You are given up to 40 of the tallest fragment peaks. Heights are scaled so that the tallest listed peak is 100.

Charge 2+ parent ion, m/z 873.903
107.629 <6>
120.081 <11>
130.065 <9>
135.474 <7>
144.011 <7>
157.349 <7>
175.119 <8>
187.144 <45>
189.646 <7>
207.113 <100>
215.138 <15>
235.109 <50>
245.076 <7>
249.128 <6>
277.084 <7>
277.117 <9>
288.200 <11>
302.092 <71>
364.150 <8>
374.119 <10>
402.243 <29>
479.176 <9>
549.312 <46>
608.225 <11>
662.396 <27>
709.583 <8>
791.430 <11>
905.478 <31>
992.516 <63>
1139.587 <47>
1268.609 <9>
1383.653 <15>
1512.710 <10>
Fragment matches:
mz,ion
175.119,y1 +R
288.200,y2 +L
402.243,y3 +N
549.312,y4 +F
662.396,y5 +L
791.430,y6 +E
905.478,y7 +N
992.516,y8 +S
1139.587,y9 +F
1268.609,y10 +E
1383.653,y11 +D
1512.710,y12 +E
235.109,b2 +SF
364.150,b3 +E
479.176,b4 +D
608.225,b5 +E
207.113,a2
245.076,internal ED
277.117,internal FE
374.119,internal EDE
120.081,immonium F
Assignment: SFEDEFSNELFNLR
Assignment confidence: 99%
Mods: none
Theoretical neutral mass: 1745.7897 Da
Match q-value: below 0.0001
Source protein: Peptidyl-prolyl cis-trans isomerase (BSQ49_08180, A0A3S6QV64)
Position in protein: 81-94
Taxon: Liquorilactobacillus hordei
Precursor neutral mass: 1745.791 Da
Order not fixed by the main ion series: S1-F2

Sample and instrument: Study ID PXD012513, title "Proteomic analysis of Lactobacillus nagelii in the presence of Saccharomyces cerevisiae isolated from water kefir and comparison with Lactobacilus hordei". Conditions of this sample: organism: Liquorilactobacillus hordei; strain: TMW 1.1822; material: whole culture cells; treatment: none (single culture); time: 10 hour; medium: water kefir medium. Proteins were digested with trypsin. Fragmentation by HCD; spectra measured on Q Exactive HF.